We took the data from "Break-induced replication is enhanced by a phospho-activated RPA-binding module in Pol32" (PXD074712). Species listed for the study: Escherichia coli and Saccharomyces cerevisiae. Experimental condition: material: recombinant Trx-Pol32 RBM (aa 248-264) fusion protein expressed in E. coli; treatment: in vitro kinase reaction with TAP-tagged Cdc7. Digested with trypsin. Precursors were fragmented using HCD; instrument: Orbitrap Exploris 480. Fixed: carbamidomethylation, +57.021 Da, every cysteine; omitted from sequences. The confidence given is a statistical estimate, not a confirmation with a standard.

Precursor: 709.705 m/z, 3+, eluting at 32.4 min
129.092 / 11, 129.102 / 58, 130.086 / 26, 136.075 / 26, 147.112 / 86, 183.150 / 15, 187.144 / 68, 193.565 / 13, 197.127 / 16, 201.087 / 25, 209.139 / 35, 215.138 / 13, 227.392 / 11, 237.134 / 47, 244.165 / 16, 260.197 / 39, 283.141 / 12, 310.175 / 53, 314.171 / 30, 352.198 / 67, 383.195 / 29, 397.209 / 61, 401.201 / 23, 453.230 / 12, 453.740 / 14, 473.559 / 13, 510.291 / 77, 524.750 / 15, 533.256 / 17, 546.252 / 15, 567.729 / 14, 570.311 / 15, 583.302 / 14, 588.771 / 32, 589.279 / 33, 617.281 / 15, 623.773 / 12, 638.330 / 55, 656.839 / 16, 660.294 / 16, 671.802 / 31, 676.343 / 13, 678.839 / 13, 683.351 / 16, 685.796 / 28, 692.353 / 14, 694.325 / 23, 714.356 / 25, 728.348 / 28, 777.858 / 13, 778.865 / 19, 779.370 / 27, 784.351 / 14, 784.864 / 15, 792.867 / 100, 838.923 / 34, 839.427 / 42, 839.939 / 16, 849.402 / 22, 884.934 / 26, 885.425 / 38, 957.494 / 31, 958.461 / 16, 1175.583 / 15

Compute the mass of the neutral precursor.
Result 2126.093 Da; calc: (m/z − 1.00728) × 3.

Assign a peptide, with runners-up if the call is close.
TLHVHINHDDCLEIAVLK (99%)

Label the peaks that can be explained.
147.112 y1, 260.197 y2, 1175.583 y10, 656.839 y11(2+), 838.923 y14(2+), 638.330 y16(3+), 215.138 b2, 352.198 b3, 671.802 b11(2+), 728.348 b12(2+), 792.867 b13(2+), 849.402 b14(2+), 884.934 b15(2+), 129.102 y1-H2O, 130.086 y1-NH3, 197.127 b2-H2O, 570.311 b5-H2O, 784.351 b13-NH3(2+), 187.144 a2, 314.171 internal-EIA, 839.427 y14(2+) 13C